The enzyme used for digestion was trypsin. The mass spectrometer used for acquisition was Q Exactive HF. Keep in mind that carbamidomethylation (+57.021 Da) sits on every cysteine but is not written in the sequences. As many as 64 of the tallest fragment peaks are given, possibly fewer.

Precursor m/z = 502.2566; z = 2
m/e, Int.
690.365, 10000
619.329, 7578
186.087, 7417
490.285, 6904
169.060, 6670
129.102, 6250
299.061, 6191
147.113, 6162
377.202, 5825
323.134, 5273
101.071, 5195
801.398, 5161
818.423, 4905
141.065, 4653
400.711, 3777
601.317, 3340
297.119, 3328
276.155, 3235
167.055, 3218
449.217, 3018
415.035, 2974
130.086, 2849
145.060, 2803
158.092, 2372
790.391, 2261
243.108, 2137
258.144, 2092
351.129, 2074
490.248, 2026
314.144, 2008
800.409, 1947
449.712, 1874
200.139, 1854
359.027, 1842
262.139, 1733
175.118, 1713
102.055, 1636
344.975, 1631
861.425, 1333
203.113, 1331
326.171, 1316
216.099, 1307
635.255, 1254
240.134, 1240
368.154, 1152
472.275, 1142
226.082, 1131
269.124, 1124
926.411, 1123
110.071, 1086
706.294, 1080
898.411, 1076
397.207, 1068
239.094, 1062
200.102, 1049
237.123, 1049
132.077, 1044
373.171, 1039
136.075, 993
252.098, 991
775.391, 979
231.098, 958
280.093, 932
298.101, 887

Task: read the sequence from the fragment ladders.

Precursor m/z 502.2566 at 2+ works out to 1002.499 Da neutral mass.

Starting from water plus a proton (19.018), the y series reads from the C-terminus:
y1 147.113: +128.095 = K
y2 276.155: +129.042 = E
y3 377.202: +101.047 = T
y4 490.285: +113.083 = L/I
y5 619.329: +129.044 = E
y6 690.365: +71.036 = A
y7 818.423: +128.058 = Q
Subtracting the last y ion from MH+: 185.08 = perhaps A + N, or G + Q (order unknown)

b ions, from the N-terminus, starting at a proton (1.007):
b2 186.087: +185.080 = perhaps A + N, or G + Q (order unknown)
b3 314.144: +128.057 = Q

What the steps support is [185.080]QAELTEK; they leave the rest open. Mass does not tell L from I, so L stands for either.

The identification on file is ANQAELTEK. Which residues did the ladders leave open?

- AN: calculated 185.080, observed 185.080
Peptide mass: 1002.498 Da (calculated).

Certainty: 99%
Peak annotations:
690.365	y6
619.329	y5
186.087	b2
490.285	y4
169.060	b2-NH3
129.102	y1-H2O
147.113	y1
377.202	y3
101.071	immonium Q
801.398	y7-NH3
818.423	y7
400.711	y7-H2O++
601.317	y5-H2O
297.119	b3-NH3
276.155	y2
130.086	y1-NH3
158.092	a2
243.108	NQ internal
258.144	y2-H2O
314.144	b3
800.409	y7-H2O
102.055	immonium E
368.154	b4-NH3
472.275	y4-H2O
200.102	QA internal
231.098	TE internal